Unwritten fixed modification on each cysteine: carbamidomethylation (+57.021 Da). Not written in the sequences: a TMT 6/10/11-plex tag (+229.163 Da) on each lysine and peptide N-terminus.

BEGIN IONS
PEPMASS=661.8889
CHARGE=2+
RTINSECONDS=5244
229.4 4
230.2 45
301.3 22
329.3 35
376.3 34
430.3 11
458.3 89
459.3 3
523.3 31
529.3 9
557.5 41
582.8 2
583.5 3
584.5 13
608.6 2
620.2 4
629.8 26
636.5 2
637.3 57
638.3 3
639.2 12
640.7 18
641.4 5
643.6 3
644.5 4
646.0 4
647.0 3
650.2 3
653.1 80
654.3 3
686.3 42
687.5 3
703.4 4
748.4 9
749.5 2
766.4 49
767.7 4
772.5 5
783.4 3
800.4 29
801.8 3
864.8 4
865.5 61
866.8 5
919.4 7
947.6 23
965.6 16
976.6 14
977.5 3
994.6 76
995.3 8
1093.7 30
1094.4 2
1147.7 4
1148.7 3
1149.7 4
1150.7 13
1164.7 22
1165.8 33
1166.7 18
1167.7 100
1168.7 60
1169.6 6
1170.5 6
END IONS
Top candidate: VEVENFK
Confidence: 0.99
PTMs: only the fixed ones
Error: -1.1 ppm
Matched intensity: 59%
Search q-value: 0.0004
Source protein: Structural maintenance of chromosomes protein 1 (PAPYR_10273, A0ABQ8UC62)
Residues: 8-14
Protein's organism: Paratrimastix pyriformis
Measured neutral mass: 1321.763 Da
Residues the ladder does not order: none
Annotation:
ion	m/z
b2	458.3
p-H2O^2+	653.1
y6	994.6
y5	865.5
y3	637.3
y4	766.4
b4	686.3
b3	557.5
b1	329.3
y1	376.3
y2	523.3
b5	800.4
b6	947.6
a1	301.3
y6-H2O	976.6
a2	430.3
y4-H2O	748.4
a3	529.3
a5	772.5
b5-NH3	783.4
y3 iso1	638.3
b4 iso1	687.5
b2 iso1	459.3
y4-H2O iso1	749.5

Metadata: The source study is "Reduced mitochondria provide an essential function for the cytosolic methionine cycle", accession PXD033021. The sample under study is from Paratrimastix pyriformis. Recorded for this sample: material: cells; tmt channels: differential centrifugation subcellular fractions (LOPIT). The peptides come from proteins digested with trypsin. For these measurements the instrument was Orbitrap Fusion and fragmentation was done by CID. Fragment m/z values are accurate only to about 0.5.